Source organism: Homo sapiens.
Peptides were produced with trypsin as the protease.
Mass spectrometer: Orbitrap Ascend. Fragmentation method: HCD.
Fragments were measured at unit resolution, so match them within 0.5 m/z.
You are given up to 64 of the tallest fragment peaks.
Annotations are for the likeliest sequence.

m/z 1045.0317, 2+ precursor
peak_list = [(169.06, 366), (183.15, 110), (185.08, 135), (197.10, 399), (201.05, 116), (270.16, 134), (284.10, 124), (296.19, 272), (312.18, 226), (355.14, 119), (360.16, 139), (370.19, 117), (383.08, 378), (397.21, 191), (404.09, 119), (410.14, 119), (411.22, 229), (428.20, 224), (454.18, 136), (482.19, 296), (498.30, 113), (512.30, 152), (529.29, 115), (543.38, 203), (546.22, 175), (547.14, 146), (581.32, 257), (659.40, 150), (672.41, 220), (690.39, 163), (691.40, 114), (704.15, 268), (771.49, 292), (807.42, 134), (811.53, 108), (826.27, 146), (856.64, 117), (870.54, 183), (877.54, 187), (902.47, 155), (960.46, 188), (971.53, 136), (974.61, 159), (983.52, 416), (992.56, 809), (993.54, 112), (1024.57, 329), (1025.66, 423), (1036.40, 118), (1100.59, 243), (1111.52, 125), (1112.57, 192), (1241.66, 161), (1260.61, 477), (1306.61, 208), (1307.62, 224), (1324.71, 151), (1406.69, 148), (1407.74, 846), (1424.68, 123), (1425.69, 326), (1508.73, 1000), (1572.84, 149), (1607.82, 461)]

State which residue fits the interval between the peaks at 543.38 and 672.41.
The step is 129.03; glutamate (E) has residue mass 129.04 and matches it.

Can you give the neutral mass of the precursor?
2088.049 Da [(m/z − 1.00728) × 2].

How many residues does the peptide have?
The peptide has 19 residues.

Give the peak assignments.
y3+ = 355.14, y5+ = 543.38, y6+ = 672.41, y7+ = 771.49, y8+ = 870.54, y9+ = 971.53, y10+ = 1100.59, y11+ = 1260.61, y12+ = 1407.74, y13+ = 1508.73, y14+ = 1607.82, y16++ = 902.47, y17++ = 960.46, b4+ = 383.08, b5+ = 482.19, b6+ = 581.32, b8-H2O+ = 811.53, a5+ = 454.18

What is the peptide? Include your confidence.
1. VADPVVTFC(cam)ETVVETSSLK(+8), probability 0.99

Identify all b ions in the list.
b4, b5 and b6.

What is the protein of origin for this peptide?
116 kDa U5 small nuclear ribonucleoprotein component (EFTUD2, Q15029), residues 655 to 673.

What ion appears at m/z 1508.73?
It is y13+ at m/z 1508.73: the last 13 residues (TFCETVVETSSLK), charge 1+.